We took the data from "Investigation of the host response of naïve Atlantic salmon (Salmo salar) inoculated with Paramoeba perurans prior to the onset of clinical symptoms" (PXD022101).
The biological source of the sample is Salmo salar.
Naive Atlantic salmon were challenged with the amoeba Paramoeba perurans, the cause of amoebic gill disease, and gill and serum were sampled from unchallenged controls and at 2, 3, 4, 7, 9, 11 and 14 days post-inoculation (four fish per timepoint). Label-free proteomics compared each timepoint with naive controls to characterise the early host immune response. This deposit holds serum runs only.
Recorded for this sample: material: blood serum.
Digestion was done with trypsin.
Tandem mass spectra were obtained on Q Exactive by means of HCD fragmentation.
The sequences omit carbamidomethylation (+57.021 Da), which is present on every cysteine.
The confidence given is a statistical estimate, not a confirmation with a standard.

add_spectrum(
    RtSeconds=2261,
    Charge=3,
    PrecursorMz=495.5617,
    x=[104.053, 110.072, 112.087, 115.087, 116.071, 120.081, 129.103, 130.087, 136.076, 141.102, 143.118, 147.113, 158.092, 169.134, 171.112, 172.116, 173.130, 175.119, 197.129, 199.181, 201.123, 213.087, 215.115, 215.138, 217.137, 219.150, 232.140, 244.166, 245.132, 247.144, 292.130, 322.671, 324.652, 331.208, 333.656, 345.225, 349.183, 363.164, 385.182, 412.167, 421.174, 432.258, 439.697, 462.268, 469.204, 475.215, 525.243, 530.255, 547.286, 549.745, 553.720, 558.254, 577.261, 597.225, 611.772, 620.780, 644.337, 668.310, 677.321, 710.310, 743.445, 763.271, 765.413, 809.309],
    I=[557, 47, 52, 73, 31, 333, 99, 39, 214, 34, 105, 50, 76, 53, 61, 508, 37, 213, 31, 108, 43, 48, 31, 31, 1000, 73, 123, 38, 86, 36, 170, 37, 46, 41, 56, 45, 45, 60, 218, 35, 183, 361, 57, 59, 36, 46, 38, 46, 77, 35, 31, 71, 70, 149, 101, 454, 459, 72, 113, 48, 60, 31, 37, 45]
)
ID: MLSGFAPDPDSLGR + a sodium ion in place of a proton (+21.982 Da) (site open) [fairly high, 90%]
Fragment ions: 104.053 is M immonium; 112.087 is R-NH3 immonium; 120.081 is F immonium; 143.118 is int LG-CO; 158.092 is y1-NH3; 171.112 is int LG; 173.130 is int LS-CO; 175.119 is y1; 201.123 is int LS; 213.087 is int PD; 215.115 is y2-NH3; 217.137 is a2; 232.140 is y2; 245.132 is b2; 292.130 is int SGF; 322.671 is y6²⁺; 345.225 is y3; 363.164 is int SGFA; 385.182 is y11³⁺; 432.258 is y4; 439.697 is y8²⁺; 475.215 is y9²⁺; 530.255 is y5-NH3; 547.286 is y5; 577.261 is y11²⁺; 611.772 is y12-H2O²⁺; 620.780 is y12²⁺; 644.337 is y6; 668.310 is y13-H2O²⁺; 677.321 is y13²⁺